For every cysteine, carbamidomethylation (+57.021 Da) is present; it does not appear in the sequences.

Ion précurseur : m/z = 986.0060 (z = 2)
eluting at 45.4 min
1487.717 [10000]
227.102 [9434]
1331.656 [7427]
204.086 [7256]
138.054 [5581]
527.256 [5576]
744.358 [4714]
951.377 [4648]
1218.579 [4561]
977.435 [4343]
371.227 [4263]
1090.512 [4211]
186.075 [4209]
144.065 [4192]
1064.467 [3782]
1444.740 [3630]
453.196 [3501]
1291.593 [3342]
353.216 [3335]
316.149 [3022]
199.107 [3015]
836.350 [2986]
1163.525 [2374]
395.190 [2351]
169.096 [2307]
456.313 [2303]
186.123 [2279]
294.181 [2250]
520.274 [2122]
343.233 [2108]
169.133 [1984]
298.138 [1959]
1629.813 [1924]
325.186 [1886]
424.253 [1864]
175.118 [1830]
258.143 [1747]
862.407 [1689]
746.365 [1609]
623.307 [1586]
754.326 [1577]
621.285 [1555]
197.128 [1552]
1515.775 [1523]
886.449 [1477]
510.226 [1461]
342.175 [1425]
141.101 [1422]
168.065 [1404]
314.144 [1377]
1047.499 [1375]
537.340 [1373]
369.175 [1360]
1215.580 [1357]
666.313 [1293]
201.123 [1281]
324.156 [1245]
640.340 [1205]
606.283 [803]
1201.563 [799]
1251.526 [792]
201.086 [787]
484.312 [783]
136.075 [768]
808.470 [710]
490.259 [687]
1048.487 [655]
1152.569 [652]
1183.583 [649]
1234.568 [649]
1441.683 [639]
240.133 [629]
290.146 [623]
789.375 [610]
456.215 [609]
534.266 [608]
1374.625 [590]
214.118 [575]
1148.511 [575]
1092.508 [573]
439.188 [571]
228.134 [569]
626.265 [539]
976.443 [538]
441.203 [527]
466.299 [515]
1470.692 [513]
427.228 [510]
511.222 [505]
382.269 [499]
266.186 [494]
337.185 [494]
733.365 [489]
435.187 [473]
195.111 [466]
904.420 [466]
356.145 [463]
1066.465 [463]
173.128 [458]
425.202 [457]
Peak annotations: 175.118 (y1 +R), 290.146 (y2 +D), 534.266 (y4 +ML), 733.365 (y6 +AQ), 862.407 (y7 +E), 977.435 (y8 +D), 1090.512 (y9 +I), 1218.579 (y10 +Q), 1331.656 (y11 +L), 1444.740 (y12 +I), 1515.775 (y13 +A), 1629.813 (y14 +N), 214.118 (b2 +NV), 342.175 (b3 +Q), 456.215 (b4 +N), 527.256 (b5 +A), 640.340 (b6 +I), 1201.563 (y10-NH3), 439.188 (b4-NH3), 510.226 (b5-NH3), 623.307 (b6-NH3), 186.123 (a2), 314.144 (int. QNA), 427.228 (int. QNAI)
Suggested sequence: NVQNAILQIDEAQMLDR [confident]
Modifications: none | Elemental formula: C82H139N25O29S | Error: +4.2 ppm | Share of listed intensity explained: 26% | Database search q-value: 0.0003 | Neutral mass: 1969.997 Da

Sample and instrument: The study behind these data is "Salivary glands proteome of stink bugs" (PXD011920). Sample details: material: salivary glands (mature females); extract: soluble protein, trypsin digest. Proteolysis: trypsin. Tandem mass spectra were obtained on Q Exactive Plus.